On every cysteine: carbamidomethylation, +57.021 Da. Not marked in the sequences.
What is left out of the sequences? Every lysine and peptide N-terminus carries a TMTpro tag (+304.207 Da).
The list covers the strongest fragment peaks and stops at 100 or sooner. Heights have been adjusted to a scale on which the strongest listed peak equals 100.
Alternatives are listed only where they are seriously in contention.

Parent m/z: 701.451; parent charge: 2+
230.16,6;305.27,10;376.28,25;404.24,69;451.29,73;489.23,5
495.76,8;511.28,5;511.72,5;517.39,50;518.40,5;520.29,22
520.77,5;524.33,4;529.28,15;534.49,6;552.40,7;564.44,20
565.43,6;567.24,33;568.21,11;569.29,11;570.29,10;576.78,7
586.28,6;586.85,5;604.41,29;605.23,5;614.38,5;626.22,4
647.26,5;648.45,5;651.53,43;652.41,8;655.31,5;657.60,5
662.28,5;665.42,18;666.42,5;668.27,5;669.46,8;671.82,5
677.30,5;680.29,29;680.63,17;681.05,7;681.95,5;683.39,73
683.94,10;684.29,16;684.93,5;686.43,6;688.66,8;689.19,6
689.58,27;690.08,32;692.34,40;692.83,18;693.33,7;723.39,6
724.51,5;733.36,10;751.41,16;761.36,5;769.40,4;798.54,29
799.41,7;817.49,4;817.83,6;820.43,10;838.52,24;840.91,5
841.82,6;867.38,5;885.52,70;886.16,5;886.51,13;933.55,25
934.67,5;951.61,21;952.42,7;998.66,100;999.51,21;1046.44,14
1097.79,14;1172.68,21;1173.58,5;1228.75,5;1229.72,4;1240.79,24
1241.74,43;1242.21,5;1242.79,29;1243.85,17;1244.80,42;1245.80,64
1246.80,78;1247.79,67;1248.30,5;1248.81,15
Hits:
1. VLSFSLK (firm)
Mods: only the fixed ones; Molecular formula: C54[13C]14H114N10[15N]4O16; Backbone bonds with an ion: 6 of 6; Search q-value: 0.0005; Residues whose order the peaks leave open: none
Peaks accounted for: 451.29 y1 | 564.44 y2 | 651.53 y3 | 798.54 y4 | 885.52 y5 | 998.66 y6 | 404.24 b1 | 517.39 b2 | 604.41 b3 | 751.41 b4 | 838.52 b5 | 951.61 b6 | 820.43 b5-H2O | 933.55 b6-H2O | 376.28 a1 | 692.34 precursor-H2O++ | 518.40 b2 isotope | 565.43 y2 isotope | 605.23 b3 isotope | 652.41 y3 isotope | 799.41 y4 isotope | 934.67 b6-H2O isotope | 952.42 b6 isotope | 999.51 y6 isotope

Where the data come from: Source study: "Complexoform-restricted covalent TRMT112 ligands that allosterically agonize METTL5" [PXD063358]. Sample: Homo sapiens. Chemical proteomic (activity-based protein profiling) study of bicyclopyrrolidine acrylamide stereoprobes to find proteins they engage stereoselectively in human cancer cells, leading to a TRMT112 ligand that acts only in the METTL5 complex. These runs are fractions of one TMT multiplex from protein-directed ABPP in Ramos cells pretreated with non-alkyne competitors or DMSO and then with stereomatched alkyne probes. Recorded for this sample: strain: Ramos; material: cells; extract: streptavidin enrichment of probe-labelled proteins (protein-directed ABPP); method: TMT multiplex, MS3, Orbitrap; multiplexed conditions: DMSO or competitors FWG-1A, FWG-1B, FWG-2A, FWG-2B (50 µM, 3 h) followed by alkyne probes FWG-3A, FWG-3B, FWG-4A, FWG-4B (10 µM, 1 h); fraction: 01. enzyme=trypsin. The method of fragmentation was CID. Fragment masses are of low resolution, good to about 0.5 m/z.